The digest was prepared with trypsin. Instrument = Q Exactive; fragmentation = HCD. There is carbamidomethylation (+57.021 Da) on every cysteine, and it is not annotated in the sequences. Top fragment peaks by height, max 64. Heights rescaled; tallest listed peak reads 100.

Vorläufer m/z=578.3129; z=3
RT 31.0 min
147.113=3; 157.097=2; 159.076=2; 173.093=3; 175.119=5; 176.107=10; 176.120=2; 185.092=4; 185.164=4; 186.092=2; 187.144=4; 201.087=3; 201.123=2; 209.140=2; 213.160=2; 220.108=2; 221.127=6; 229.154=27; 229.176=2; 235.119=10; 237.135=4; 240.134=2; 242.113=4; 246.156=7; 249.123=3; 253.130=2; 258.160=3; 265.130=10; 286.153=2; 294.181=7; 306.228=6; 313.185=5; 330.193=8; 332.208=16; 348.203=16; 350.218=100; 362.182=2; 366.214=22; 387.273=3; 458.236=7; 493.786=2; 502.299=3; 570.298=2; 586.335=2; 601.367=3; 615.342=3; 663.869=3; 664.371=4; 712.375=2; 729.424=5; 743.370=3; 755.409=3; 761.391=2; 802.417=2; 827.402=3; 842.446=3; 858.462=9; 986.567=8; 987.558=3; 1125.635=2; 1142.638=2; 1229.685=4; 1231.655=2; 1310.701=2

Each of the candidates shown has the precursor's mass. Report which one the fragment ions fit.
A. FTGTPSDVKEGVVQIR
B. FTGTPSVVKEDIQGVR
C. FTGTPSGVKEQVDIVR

FTGTPSGVKEQVDIVR, labeled C. The counts of b and y ions that match are 6 for A, 6 for B and 13 for C.

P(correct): 99%
Interpreted peaks: 175.119 = y1 | 221.127 = a2 | 249.123 = b2 | 387.273 = y3 | 493.786 = y8²⁺ | 502.299 = y4 | 601.367 = y5 | 615.342 = y11²⁺ | 663.869 = y12²⁺ | 664.371 = y12²⁺ isotope | 729.424 = y6 | 858.462 = y7 | 986.567 = y8 | 1125.635 = y10-NH3 | 1142.638 = y10 | 1229.685 = y11